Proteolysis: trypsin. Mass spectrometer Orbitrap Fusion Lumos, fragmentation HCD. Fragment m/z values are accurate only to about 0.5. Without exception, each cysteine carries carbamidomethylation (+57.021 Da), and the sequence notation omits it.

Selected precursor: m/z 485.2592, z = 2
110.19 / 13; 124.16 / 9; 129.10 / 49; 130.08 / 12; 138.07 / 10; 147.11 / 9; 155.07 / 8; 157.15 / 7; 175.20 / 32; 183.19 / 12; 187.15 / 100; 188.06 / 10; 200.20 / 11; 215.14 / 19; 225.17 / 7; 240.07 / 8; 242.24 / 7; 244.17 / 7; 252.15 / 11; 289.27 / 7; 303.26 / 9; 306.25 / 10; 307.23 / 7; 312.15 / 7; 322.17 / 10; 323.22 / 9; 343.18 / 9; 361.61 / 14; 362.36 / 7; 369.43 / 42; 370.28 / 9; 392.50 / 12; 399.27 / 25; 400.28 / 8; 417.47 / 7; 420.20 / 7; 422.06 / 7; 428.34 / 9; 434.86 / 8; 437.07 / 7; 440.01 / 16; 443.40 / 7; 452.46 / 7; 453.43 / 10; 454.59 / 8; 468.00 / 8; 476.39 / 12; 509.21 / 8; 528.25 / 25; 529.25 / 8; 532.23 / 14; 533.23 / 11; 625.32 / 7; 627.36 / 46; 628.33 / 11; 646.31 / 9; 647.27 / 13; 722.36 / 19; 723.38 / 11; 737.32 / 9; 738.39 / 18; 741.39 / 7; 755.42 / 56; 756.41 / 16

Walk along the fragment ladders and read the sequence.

The precursor's neutral mass is 968.504 Da, given m/z 485.2592 and charge 2+.

y fragments, read from the C-terminus, starting with one water and one proton (19.018):
y1 175.20: +156.18 = R
y2 312.15: +136.95 = H
y3 399.27: +87.12 = S
y4 528.25: +128.98 = E
y5 627.36: +99.11 = V
y6 755.42: +128.06 = K/Q
The last y ion falls 214.09 short of MH+, which corresponds to a gap (could be D + V, or L/I + T, in either order)

The b ladder begins at 1.007 (a proton) and is read from the N-terminus:
b2 215.14: +214.13 = a gap (could be D + V, or L/I + T, in either order)
b3 343.18: +128.04 = K/Q

Partial sequence: <214.13>(K/Q)VESHR.

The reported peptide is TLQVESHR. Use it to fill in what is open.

TL accounts for the 214.13 gap (calc. 214.132).
Calculated mass 968.504 Da; observed 968.504 Da.

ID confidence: 0.99
Peak identities:
imm(H) 110.19
y1-H2O 157.15
y1 175.20
a2 187.15
b2 215.14
y2 312.15
b3 343.18
y6-H2O²⁺ 369.43
y3 399.27
y3 isotope 400.28
y7²⁺ 434.86
precursor-H2O²⁺ 476.39
y4 528.25
y4 isotope 529.25
y5 627.36
y5 isotope 628.33
y6-NH3 738.39
y6 755.42
y6 isotope 756.41